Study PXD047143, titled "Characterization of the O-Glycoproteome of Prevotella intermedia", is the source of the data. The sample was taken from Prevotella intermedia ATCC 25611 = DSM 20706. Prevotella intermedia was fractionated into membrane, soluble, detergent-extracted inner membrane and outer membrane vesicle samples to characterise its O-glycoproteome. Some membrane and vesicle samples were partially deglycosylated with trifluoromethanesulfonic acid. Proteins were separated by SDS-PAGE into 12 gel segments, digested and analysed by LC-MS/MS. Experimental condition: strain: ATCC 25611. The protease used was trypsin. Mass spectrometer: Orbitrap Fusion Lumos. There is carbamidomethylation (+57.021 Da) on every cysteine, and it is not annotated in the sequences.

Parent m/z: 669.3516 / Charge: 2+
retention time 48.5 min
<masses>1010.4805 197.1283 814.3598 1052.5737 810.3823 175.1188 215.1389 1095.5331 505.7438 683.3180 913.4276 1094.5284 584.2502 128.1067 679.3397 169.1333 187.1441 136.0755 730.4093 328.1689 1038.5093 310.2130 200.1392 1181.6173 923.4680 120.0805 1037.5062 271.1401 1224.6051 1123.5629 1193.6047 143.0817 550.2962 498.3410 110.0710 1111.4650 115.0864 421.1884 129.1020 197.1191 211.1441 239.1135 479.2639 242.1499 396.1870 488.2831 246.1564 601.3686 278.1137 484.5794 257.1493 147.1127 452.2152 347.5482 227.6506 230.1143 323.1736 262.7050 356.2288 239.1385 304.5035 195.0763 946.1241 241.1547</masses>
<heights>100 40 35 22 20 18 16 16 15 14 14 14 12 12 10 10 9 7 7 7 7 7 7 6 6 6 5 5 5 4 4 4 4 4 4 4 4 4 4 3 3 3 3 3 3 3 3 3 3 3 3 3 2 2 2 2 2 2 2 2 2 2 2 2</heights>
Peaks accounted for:
| m/z | ion |
|---|---|
| 136.0755 | Imm-Y |
| 175.1188 | y1 |
| 187.1441 | a2 |
| 197.1283 | b2-H2O |
| 211.1441 | internal IP |
| 215.1389 | b2 |
| 310.2130 | b3-H2O |
| 328.1689 | internal PVM |
| 421.1884 | y3 |
| 505.7438 | y8²⁺ |
| 584.2502 | y4 |
| 683.3180 | y5 |
| 814.3598 | y6 |
| 913.4276 | y7 |
| 1010.4805 | y8 |
| 1123.5629 | y9 |
| 1224.6051 | y10 |
Candidate: ITIPVMVYMDR
ID confidence: confident
Modifications: none
Elemental formula: C60H100N14O16S2
Calculated mass: 1336.6883 Da
Precursor mass error: +0.2 ppm
Bonds covered: 9 of 10
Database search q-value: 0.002
Residues whose order the peaks leave open: M9-D10